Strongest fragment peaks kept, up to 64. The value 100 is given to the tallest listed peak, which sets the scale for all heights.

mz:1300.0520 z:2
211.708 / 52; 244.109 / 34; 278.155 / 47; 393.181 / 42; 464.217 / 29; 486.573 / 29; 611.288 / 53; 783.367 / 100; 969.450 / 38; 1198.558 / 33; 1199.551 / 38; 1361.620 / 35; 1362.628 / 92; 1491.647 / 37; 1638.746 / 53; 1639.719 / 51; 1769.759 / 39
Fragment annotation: 278.155 (y2 +MK), 393.181 (y3 +D), 464.217 (y4 +A), 611.288 (y5 +F), 783.367 (y7 +TA), 969.450 (y8 +W), 1198.558 (y10 +TQ), 1361.620 (y11 +Y), 244.109 (b2 +GW)
Sequences that fit:
#1 GWSEEQNMFEYTQWTAFADMK (prob. 90%)
Error: +2.4 ppm | Explained intensity: 51% | Bonds covered: 9 of 20 | Protein match: Choloylglycine hydrolase family protein (BruAb1_1463, Q57C43) | Residues: 302-322 | Observed mass: 2598.089 Da | Order not shown by the fragments: G1-W2, S3-E10, T12-Q13, T15-A16, M20-K21

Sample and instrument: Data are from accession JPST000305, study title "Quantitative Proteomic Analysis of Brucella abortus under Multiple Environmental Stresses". Sample source (organism): Brucella abortus. Sample conditions: strain: 104-M; material: cells. Proteolytic enzyme: trypsin. Tandem mass spectra were obtained on Q Exactive.